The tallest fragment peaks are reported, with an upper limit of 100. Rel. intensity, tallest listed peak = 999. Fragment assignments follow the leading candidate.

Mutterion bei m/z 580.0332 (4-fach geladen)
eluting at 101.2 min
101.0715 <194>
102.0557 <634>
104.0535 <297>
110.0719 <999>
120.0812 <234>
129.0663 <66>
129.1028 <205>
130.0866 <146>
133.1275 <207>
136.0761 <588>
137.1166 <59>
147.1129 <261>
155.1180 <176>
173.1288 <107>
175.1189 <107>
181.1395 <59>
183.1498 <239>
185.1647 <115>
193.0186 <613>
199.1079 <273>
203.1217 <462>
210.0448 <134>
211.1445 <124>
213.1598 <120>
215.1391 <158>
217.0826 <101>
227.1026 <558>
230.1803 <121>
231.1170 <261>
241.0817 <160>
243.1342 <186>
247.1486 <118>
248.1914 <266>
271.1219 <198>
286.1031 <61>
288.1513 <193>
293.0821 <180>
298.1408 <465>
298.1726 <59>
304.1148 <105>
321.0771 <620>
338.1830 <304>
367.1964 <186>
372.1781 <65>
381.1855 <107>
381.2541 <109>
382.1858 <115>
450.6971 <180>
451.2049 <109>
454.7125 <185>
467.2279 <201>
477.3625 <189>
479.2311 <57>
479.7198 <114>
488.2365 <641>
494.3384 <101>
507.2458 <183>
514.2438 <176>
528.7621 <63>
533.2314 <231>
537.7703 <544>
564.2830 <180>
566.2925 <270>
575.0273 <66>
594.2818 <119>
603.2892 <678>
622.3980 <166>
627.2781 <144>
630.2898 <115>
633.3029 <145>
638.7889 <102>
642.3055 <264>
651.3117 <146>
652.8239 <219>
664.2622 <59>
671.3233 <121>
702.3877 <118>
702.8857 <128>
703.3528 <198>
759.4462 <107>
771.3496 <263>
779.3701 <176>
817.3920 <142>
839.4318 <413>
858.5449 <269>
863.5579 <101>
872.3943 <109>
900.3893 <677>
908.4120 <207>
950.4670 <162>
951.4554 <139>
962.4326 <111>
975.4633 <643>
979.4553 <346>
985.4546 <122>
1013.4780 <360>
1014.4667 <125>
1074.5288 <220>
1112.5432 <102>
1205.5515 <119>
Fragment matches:
mz,ion
175.1189,y1 +R
338.1830,y2 +Y
467.2279,y3 +E
566.2925,y4 +V
703.3528,y5 +H
817.3920,y6 +N
975.4633,y8 +GT
488.2365,y8^2
1074.5288,y9 +V
537.7703,y9^2
603.2892,y10^2 +M
652.8239,y11^2 +V
288.1513,b2 +MR
514.2438,b4 +PE
642.3055,b5 +Q
771.3496,b6 +E
900.3893,b7 +E
450.6971,b7^2
1013.4780,b8 +L
507.2458,b8^2
1112.5432,b9 +V
479.2311,y8-18^2
479.7198,y8-17^2
528.7621,y9-18^2
594.2818,y10-18^2
271.1219,b2-17
367.1964,b3-18
872.3943,a7
185.1647,int. LV-28
199.1079,int. PE-28
203.1217,int. VM-28
213.1598,int. LV
215.1391,int. EL-28
227.1026,int. PE
231.1170,int. VM
243.1342,int. EL
372.1781,int. EEL
101.0715,Imm-Q
102.0557,Imm-E
104.0535,Imm-M
110.0719,Imm-H
136.0761,Imm-Y
Potential peptides:
- MRPEQEELVMVGTNHVEYR 0.99
Modifications: none
Chemical formula: C98H157N29O32S2
Share of listed intensity explained: 55%
Bond coverage: 15 of 18
Source protein: Protein-tyrosine sulfotransferase 2 (TPST2, O60704)
Residues: 45-63
Neutral mass: 2316.104 Da
Residues whose order the peaks leave open: M1-R2, P3-E4, G12-T13

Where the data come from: The sample was taken from Homo sapiens. Sample details: material: cultured cells; method: SILAC triplex (light, medium, heavy), Q Exactive HCD DDA; mixed cell types: embryonic stem cells, embryonic stem cell-derived MSC, bone marrow-derived MSC; extract: chromatin-bound protein fraction; fraction: 3. Frag. method: HCD.